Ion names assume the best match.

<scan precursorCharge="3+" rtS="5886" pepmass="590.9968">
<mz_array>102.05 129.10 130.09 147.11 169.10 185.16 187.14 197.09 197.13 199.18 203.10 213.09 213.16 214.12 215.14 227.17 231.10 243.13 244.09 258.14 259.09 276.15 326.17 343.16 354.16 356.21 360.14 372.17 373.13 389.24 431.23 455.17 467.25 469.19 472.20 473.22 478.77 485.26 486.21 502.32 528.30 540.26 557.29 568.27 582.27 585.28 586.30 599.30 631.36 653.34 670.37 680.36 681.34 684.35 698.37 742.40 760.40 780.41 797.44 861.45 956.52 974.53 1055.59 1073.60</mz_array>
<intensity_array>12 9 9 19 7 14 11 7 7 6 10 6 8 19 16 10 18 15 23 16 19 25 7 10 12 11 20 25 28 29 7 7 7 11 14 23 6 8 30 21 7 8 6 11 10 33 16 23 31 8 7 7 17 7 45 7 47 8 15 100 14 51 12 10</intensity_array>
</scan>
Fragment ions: {"y1 +K": 147.11, "y2 +E": 276.15, "y3 +L": 389.24, "y4 +L": 502.32, "y5 +E": 631.36, "y6 +E": 760.40, "y7 +T": 861.45, "y7(2+)": 431.23, "y8 +L": 974.53, "y9 +V": 1073.60, "b2 +VN": 214.12, "b3 +E": 343.16, "b4 +E": 472.20, "b5 +L": 585.28, "b6 +L": 698.37, "b7 +V": 797.44, "y1-18": 129.10, "y1-17": 130.09, "y2-18": 258.14, "y6-18": 742.40, "y8-18": 956.52, "y8-18(2+)": 478.77, "y9-18": 1055.59, "y9-18(2+)": 528.30, "b2-17": 197.09, "b4-17": 455.17, "b6-18": 680.36, "b6-17": 681.34, "b7-17": 780.41, "a5": 557.29, "a6": 670.37, "int(LV-28)": 185.16, "int(LT-28)": 187.14, "int(LT-18)": 197.13, "int(LL-28)": 199.18, "int(TE-28)": 203.10, "int(TE-18)": 213.09, "int(LV)": 213.16, "int(LT)": 215.14, "int(LL)": 227.17, "int(TE)": 231.10, "int(EL)": 243.13, "int(NE)": 244.09, "int(EE)": 259.09, "int(EEL-18)": 354.16, "int(ELL)": 356.21, "int(TEE)": 360.14, "int(EEL)": 372.17, "int(NEE)": 373.13, "int(LTEE)": 473.22, "int(EELL)": 485.26, "int(NEEL)": 486.21, "E immonium": 102.05}
First choice: VNEELLVLTEELLEK - almost certain
Mods: none | Molecular formula: C79H135N17O28 | Calculated monoisotopic mass: 1769.9662 Da | Error: +1.3 ppm | Observed mass: 1769.969 Da | Order not fixed by the main ion series: V1-N2

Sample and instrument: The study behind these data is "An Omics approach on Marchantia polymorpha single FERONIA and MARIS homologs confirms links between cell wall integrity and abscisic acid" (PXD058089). The sample comes from Marchantia polymorpha. Sample details: run type: fraction series; material: thallus with rhizoids; pooled conditions: Tak-1, Tak-2, Mpfer-1, Mpmri-1; extract: strong cation exchange fractionation; fraction: SCX fraction 8. The digestion used trypsin. Tandem mass spectra were obtained on Q Exactive Plus by means of HCD fragmentation.